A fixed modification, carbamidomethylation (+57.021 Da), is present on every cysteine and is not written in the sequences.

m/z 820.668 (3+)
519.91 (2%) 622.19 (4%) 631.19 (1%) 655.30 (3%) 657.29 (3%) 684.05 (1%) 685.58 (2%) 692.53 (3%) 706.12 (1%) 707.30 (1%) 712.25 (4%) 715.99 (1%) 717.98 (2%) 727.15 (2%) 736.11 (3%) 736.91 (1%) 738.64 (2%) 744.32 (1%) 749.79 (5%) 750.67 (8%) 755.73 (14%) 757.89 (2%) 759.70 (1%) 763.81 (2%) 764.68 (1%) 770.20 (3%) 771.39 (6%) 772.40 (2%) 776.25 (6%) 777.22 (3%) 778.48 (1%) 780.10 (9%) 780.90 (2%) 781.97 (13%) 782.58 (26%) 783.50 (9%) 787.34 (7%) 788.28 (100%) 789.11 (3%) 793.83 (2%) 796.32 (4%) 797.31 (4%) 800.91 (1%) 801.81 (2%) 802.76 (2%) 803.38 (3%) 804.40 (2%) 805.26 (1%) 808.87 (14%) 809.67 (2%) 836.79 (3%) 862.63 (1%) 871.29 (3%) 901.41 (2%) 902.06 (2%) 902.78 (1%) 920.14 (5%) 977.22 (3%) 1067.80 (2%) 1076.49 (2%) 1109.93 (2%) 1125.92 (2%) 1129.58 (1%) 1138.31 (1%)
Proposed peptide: LPS(ph)EDS(ph)LSSASTSHSENSVHTK (tentative, 50%); else LPS(ph)EDSLSS(ph)ASTSHSENSVHTK (doubtful, 15%); else LPS(ph)EDSLSSAS(ph)TSHSENSVHTK (doubtful, 10%); else LPS(ph)EDSLSSASTS(ph)HSENSVHTK (doubtful, 10%)
Protein match: Phosphatidylinositol-3,5-bisphosphate 3-phosphatase MTMR2 (Mtmr2, Q9Z2D1)
Location: 19-40
Protein's organism: Mus musculus
Neutral mass: 2458.982 Da
Matched peaks (top candidate):
  788.28 parent-H3PO4³⁺
  780.10 y15²⁺
  920.14 y17²⁺
  622.19 b5
  657.29 y12²⁺

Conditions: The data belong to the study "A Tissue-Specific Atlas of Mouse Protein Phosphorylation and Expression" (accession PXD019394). The sample was taken from Mus musculus. Part of a tissue atlas of mouse protein expression and phosphorylation across nine tissues. These runs hold brain protein expression profiled by GeLC-MS, with 12 gel slices, and testis phosphoproteome profiled by SCX fractionation and IMAC enrichment, with 12 fractions each injected twice. The sample: run type: fraction series; material: testis; extract: phosphopeptides, SCX-IMAC enrichment; fraction: 10. The peptides result from digestion with trypsin. Instrument: LTQ Orbitrap; fragmentation: CID. Fragment tolerance: 0.5 m/z.